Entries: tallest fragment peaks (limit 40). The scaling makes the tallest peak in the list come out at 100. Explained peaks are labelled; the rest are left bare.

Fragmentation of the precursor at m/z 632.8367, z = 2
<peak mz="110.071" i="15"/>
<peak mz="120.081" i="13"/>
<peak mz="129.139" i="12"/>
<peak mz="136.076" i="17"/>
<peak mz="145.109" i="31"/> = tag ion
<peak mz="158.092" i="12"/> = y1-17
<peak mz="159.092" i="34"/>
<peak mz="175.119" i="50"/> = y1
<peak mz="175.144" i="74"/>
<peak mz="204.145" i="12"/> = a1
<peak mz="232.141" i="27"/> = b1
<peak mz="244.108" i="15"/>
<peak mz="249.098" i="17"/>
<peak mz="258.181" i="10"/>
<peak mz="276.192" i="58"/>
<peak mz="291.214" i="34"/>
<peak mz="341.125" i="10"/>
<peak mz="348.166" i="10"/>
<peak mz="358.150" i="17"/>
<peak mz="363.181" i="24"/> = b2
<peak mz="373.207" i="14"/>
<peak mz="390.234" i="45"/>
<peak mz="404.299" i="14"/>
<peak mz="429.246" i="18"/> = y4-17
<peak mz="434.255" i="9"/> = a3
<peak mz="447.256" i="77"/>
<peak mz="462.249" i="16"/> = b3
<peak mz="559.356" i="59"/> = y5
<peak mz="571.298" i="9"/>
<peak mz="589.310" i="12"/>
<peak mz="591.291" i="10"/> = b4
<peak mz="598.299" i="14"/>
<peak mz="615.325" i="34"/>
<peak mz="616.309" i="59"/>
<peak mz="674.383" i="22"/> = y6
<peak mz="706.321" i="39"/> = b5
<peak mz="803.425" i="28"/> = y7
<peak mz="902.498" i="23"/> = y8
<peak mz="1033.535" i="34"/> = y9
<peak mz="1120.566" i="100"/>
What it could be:
1. [+144.1021]-SMVEDITGLR 99%
Modifications: an iTRAQ 4-plex tag on the N-terminus
Chemical formula: C50[13C]3H93N14[15N]O18S
Calculated monoisotopic mass: 1263.6615 Da
Precursor mass error: -2.1 ppm
Share of listed intensity explained: 37%
Cleavages seen: 6 of 9
Source protein: Desmoplakin (Dsp, E9Q557)
Species: Mus musculus
Measured neutral mass: 1263.659 Da

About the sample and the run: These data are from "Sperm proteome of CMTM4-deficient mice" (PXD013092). Sample source (organism): Mus musculus. Sample details: material: sperm; itraq mix: Cmtm4 knockout and wild type. Peptides were generated by digestion with trypsin. The mass spectrometer was Q Exactive.